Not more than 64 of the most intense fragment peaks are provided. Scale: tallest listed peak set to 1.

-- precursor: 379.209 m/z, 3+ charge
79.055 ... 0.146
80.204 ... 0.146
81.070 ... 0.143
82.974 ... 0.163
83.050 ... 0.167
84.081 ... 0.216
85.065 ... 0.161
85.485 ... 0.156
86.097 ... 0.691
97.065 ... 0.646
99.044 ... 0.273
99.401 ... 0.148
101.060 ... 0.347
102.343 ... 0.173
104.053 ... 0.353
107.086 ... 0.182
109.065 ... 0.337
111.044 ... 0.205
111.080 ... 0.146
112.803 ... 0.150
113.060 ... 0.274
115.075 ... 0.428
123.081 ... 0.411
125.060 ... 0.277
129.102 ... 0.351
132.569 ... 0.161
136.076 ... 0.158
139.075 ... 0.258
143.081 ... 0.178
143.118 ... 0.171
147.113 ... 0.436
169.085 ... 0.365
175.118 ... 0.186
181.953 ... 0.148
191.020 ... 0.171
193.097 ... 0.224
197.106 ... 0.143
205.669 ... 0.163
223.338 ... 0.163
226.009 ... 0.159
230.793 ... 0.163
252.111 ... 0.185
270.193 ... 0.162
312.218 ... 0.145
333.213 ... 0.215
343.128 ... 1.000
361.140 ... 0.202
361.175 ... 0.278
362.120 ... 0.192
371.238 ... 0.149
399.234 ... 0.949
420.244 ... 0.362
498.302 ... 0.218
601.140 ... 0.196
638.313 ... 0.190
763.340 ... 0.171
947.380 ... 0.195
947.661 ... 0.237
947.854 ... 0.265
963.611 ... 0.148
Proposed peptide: RIEVSMSSVK (99%)
Mods: none
Elemental formula: C47H86N14O16S
Calculated mass: 1134.6067 Da
From protein: Galectin-3-binding protein (Lgals3bp, O70513)
Protein positions: 216-225
Organism: Rattus norvegicus
Residues whose order the peaks leave open: R1-I2, S5-M6, S8-V9
Explained peaks:
- imm(K-NH3), 84.081
- imm(L/I), 86.097
- imm(M), 104.053
- y1-H2O, 129.102
- y1, 147.113
- b2, 270.193
- y3, 333.213
- a3, 371.238
- b3, 399.234
- y4, 420.244
- b4, 498.302
- y6, 638.313

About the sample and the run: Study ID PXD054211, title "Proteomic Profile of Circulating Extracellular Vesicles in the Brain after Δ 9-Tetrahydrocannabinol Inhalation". The material is from Rattus norvegicus. Digestion enzyme: trypsin. MS/MS acquired on Q Exactive HF-X.